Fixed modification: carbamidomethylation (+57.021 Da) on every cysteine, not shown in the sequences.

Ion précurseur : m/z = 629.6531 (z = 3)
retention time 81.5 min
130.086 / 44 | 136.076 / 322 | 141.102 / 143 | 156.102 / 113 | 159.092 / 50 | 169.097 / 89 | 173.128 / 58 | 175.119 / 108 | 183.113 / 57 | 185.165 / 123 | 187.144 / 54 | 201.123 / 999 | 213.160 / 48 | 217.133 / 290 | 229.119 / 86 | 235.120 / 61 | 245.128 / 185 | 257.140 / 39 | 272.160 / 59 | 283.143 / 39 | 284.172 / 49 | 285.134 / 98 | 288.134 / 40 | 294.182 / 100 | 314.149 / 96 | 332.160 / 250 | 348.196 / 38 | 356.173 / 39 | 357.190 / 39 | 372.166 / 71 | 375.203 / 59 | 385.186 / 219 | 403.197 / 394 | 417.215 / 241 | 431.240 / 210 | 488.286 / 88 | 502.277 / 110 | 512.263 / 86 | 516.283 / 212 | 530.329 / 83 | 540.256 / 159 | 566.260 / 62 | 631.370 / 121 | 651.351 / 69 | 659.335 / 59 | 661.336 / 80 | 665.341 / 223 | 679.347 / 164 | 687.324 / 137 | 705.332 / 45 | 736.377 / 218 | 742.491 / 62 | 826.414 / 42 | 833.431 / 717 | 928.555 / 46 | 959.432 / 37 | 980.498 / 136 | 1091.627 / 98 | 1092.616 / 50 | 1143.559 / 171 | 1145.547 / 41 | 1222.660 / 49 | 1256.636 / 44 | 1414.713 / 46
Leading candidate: DIPFSAIYFPAYAHFK [99%]
Elemental formula: C95H127N19O22
Calculated mass: 1885.9403 Da
Share of listed intensity explained: 73%
Species: Dreissena polymorpha
Precursor neutral mass: 1885.937 Da
Order taken from the database: D1-I2, P3-F4, S5-A6, F15-K16
Fragment assignments:
- y2, 294.182
- y3, 431.240
- y4, 502.277
- y5, 665.341
- y6, 736.377
- y7, 833.431
- y7(2+), 417.215
- y8, 980.498
- y9, 1143.559
- y10, 1256.636
- y12, 1414.713
- b2, 229.119
- y1-17, 130.086
- a2, 201.123
- internal PA-28, 141.102
- internal PA, 169.097
- internal PF-28, 217.133
- internal PF, 245.128
- internal HF-28, 257.140
- internal SAI, 272.160
- internal HF, 285.134
- internal PFS-18, 314.149
- internal PFS, 332.160
- internal AHF, 356.173
- internal YAH, 372.166
- internal PFSA, 403.197
- internal PFSAI, 516.283
- internal PAYAH, 540.256
- internal PFSAIY, 679.347
- internal PAYAHF, 687.324
- Y immonium, 136.076

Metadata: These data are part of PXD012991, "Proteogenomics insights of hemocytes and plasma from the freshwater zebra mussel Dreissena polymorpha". The specimen is from Dreissena polymorpha. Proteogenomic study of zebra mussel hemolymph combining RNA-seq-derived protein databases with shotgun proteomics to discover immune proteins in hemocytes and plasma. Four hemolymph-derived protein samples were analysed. Proteins run briefly into SDS-PAGE, excised as a single band, trypsin digested; peptides analysed by LC-MS/MS on a Q Exactive HF. The proteins underwent trypsin digestion.